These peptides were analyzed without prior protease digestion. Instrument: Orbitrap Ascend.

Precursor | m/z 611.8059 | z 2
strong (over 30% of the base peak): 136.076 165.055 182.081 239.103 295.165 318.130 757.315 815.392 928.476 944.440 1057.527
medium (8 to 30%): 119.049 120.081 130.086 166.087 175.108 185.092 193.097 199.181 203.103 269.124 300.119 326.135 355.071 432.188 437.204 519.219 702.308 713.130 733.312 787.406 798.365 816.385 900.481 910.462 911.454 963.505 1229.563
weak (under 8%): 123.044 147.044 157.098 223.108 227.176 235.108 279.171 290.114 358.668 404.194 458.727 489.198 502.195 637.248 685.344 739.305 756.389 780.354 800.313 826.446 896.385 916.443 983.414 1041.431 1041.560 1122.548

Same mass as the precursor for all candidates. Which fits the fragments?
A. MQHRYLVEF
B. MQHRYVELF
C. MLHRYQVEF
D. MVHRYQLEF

Best fit: B

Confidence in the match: 0.99
Identified fragments: imm F 120.08, imm Y 136.08, y1 166.09, y2 279.17, b5++ 358.67, a6 787.41, b6-NH3 798.37, b6 815.39, y6 826.45, a7 916.44, b7 944.44, y7 963.51, b8 1057.53
Probable second peptide in the scan: TTDFPGNYSGY [z=2] - y1 182.08, b2 203.10, y2 239.10, b3 318.13, y3 326.14, y4 489.20, b7 733.31, y7 757.32, b8 896.39, b9 983.41